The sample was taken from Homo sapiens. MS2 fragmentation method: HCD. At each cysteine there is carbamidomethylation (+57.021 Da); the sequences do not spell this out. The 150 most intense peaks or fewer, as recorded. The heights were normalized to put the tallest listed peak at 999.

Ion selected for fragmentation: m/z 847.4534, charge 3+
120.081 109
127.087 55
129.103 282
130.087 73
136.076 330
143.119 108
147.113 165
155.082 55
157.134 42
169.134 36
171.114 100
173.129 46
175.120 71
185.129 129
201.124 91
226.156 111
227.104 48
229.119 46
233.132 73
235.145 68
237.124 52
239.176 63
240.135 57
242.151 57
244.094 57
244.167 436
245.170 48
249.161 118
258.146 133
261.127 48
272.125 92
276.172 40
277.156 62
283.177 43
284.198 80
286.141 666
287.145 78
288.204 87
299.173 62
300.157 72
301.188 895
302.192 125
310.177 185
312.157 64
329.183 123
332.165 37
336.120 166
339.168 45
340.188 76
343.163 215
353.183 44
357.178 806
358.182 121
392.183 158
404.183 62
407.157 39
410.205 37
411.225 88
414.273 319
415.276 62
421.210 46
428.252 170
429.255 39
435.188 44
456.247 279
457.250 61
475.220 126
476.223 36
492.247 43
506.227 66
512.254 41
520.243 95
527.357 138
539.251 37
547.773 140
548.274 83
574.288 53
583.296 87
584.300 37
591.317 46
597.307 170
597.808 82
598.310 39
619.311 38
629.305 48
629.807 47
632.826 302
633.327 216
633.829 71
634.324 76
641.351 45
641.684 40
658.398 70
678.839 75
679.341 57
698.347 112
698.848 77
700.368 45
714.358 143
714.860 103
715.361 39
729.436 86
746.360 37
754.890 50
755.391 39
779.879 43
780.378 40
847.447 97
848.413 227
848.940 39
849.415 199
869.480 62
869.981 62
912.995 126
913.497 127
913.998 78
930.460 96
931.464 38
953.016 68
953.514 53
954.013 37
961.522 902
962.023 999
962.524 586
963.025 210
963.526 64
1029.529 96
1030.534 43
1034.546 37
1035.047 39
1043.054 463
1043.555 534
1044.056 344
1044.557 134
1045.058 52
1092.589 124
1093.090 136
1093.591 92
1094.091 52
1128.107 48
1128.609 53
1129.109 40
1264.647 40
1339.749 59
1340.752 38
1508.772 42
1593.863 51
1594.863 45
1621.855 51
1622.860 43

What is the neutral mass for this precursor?
The m/z less the proton mass (1.00728), all multiplied by 3, is 2539.338 Da.

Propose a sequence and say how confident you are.
GDIAVYPSGNARPTGGAGAVAMLIGPK (firm)

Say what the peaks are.
y1 147.113
y2 244.167
y3 301.188
y4 414.273
y5 527.357
y6 658.398
y7 729.436
y15 1339.749
y19^2+ 869.480
y20^2+ 912.995
y21^2+ 961.522
y22^2+ 1043.054
y23^2+ 1092.589
y24^2+ 1128.107
b3 286.141
b4 357.178
b5 456.247
b6 619.311
y1-18 129.103
y1-17 130.087
y2-18 226.156
y3-18 283.177
y21-17^2+ 953.016
y22-17^2+ 1034.546
b4-18 339.168
a3 258.146
a4 329.183
a5 428.252
a6 591.317
prec^3+ 847.447
GP-28 internal 127.087
AV-28 internal 143.119
GP internal 155.082
IA-28 internal 157.134
AV internal 171.114
IA internal 185.129
DI-28 internal 201.124
DI internal 229.119
AVA internal 242.151
YP internal 261.127
IAV internal 284.198
AGAV internal 299.173
DIA internal 300.157
AMLI internal 429.255
PSGNAR internal 583.296
imm Y 136.076
y2 iso1 245.170
b3 iso1 287.145
y3 iso1 302.192
b4 iso1 358.182
y4 iso1 415.276
b5 iso1 457.250
PSGNAR internal iso1 584.300
y19^2+ iso1 869.981
y20^2+ iso1 913.497
y20^2+ iso2 913.998
y21-17^2+ iso1 953.514
y21-17^2+ iso2 954.013
y21^2+ iso1 962.023
y21^2+ iso2 962.524
y21^2+ iso3 963.025
y22-17^2+ iso1 1035.047
y22^2+ iso1 1043.555
y22^2+ iso2 1044.056
y22^2+ iso3 1044.557
y23^2+ iso1 1093.090
y23^2+ iso2 1093.591
y23^2+ iso3 1094.091
y24^2+ iso1 1128.609
y24^2+ iso2 1129.109
y15 iso1 1340.752

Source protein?
Hydroxymethylglutaryl-CoA synthase, mitochondrial (HMGCS2, P54868), residues 195 to 221.

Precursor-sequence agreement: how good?
The calculated value is m/z 847.4478, and the resulting error is +6.6 ppm.

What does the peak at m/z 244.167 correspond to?
The peak at m/z 244.167 comes from y2, that is, the last 2 residues (PK), charge 1+.

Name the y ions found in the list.
y1, y2, y3, y4, y5, y6, y7, y15, y19, y20, y21, y22, y23 and y24.